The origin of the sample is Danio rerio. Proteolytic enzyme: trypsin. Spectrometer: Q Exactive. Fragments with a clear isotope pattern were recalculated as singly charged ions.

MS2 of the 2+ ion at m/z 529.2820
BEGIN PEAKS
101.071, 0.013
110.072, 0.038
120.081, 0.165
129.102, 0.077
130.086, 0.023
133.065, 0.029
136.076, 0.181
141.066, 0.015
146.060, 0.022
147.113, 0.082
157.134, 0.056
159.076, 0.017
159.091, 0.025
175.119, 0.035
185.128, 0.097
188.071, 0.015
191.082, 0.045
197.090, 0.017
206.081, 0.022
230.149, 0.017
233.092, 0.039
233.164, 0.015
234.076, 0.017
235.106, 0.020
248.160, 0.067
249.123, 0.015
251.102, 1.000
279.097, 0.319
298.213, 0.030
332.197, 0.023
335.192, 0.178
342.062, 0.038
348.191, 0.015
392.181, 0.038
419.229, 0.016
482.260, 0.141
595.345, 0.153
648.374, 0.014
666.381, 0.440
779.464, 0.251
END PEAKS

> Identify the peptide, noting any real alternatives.
1. DYIALFSTK: 0.99

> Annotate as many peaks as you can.
120.081 [Imm-F], 129.102 [y1-H2O+], 130.086 [y1-NH3+], 136.076 [Imm-Y], 147.113 [y1+], 157.134 [internal IA-CO], 185.128 [internal IA], 230.149 [y2-H2O+], 235.106 [internal FS], 248.160 [y2+], 251.102 [a2+], 279.097 [b2+], 298.213 [internal IAL], 332.197 [internal ALF], 335.192 [y3+], 348.191 [internal YIA], 392.181 [b3+], 419.229 [internal ALFS], 482.260 [y4+], 595.345 [y5+], 648.374 [y6-H2O+], 666.381 [y6+], 779.464 [y7+]